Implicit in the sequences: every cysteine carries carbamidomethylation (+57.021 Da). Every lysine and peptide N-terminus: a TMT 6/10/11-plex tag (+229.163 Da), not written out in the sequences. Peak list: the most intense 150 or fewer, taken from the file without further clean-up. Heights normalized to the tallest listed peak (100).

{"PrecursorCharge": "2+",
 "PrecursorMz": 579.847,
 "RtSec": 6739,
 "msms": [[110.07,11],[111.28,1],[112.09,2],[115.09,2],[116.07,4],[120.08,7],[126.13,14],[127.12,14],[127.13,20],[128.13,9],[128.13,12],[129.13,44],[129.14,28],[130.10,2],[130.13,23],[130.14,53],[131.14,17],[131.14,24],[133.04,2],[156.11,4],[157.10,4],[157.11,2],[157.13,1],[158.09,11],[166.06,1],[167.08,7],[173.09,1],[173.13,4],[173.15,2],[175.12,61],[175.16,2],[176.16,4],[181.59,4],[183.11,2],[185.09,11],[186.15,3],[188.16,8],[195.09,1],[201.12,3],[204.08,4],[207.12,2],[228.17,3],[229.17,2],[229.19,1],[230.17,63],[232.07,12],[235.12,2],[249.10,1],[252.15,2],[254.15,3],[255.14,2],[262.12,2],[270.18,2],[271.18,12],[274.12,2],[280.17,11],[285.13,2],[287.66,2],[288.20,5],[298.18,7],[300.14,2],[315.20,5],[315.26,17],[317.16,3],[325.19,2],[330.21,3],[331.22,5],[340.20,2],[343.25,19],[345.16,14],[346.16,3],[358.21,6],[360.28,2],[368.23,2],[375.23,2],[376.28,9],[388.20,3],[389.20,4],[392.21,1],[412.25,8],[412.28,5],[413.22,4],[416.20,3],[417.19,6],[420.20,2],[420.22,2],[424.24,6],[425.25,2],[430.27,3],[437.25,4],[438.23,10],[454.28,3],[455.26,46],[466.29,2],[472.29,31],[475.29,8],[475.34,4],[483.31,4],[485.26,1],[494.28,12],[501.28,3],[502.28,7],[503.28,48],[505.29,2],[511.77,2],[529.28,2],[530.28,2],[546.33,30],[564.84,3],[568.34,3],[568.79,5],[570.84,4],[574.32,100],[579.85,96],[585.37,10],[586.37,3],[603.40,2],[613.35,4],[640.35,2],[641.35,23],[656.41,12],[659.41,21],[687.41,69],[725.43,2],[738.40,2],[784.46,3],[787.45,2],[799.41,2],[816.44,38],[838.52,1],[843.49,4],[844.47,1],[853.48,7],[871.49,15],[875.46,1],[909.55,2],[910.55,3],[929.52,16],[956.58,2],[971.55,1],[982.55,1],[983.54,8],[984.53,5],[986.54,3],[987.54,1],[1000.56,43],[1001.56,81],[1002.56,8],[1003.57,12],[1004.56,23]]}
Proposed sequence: LCAIPSLR
Probability correct: 99%
Calculated mass: 1157.6794 Da
Neutral mass: 1157.679 Da
Stretches of unproven order: none
Fragment annotation:
mz,ion
112.09,imm R-NH3
126.13,tag reporter
127.12,tag reporter
127.13,tag reporter
128.13,tag reporter
128.13,tag reporter
129.13,tag reporter
129.14,tag reporter
130.13,tag reporter
130.14,tag reporter
131.14,tag reporter
131.14,tag reporter
133.04,imm C(cam)
157.10,internal-PS-CO
157.11,y1-H2O
158.09,y1-NH3
167.08,internal-PS-H2O
173.13,internal-SL-CO
175.12,y1
183.11,internal-SL-H2O
185.09,internal-PS
201.12,internal-SL
204.08,internal-CA-CO
230.17,intact tag
232.07,internal-CA
271.18,y2-NH3
280.17,internal-IPS-H2O
288.20,y2
298.18,internal-IPS
315.26,a1
343.25,b1
345.16,internal-CAI
358.21,y3-NH3
375.23,y3
454.28,y4-H2O
455.26,y4-NH3
472.29,y4
475.29,a2
503.28,b2
546.33,a3
568.34,y5-NH3
570.84,prec-H2O(2+)
574.32,b3
579.85,prec(2+)
585.37,y5
586.37,y5 isotope
656.41,y6
659.41,a4
687.41,b4
784.46,b5
799.41,y7-NH3
816.44,y7
843.49,a6
853.48,b6-H2O
871.49,b6

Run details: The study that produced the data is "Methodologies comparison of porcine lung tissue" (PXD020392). Taxonomy: Sus scrofa domesticus. Experimental condition: material: lung tissue; tmt mix: control and hydrogen sulfide inhalation lung samples; fraction: fraction 4. Protease for the digest: trypsin. Which instrument and fragmentation? Orbitrap Fusion Lumos and HCD.